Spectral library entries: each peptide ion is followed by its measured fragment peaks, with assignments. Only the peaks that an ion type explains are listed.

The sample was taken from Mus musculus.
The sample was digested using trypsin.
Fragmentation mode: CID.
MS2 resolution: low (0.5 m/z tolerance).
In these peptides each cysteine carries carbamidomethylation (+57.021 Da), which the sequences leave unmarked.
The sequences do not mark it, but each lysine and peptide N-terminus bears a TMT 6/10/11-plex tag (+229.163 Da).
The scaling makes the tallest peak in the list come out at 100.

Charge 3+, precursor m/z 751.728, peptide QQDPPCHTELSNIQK
376.14 2 y1
504.19 7 y2
505.35 2 y2 iso1
601.14 48 b3
602.14 11 b3 iso1
617.25 2 y3
661.90 5 b9 2+
718.71 5 b10 2+
731.27 4 y4
745.85 8 precursor-H2O 3+
818.98 16 b12 2+
827.13 100 y12 2+
Certainty: very high

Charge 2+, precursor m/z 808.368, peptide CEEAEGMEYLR
362.18 10 a1
390.17 20 b1
434.24 11 y3-NH3
451.16 40 y3
491.28 9 a2
519.05 52 b2
580.36 8 y4
620.37 7 a3
648.16 55 b3
719.15 23 b4
768.18 100 y6
799.37 73 precursor-H2O 2+
820.29 14 a5
848.24 85 b5
849.29 7 b5 iso1
897.20 15 y7
905.31 34 b6
968.25 55 y8
969.24 6 y8 iso1
1036.30 28 b7
1079.36 7 y9-H2O
1097.42 58 y9
1165.44 95 b8
1226.49 37 y10
1328.26 27 b9
1441.63 33 b10
Certainty: very high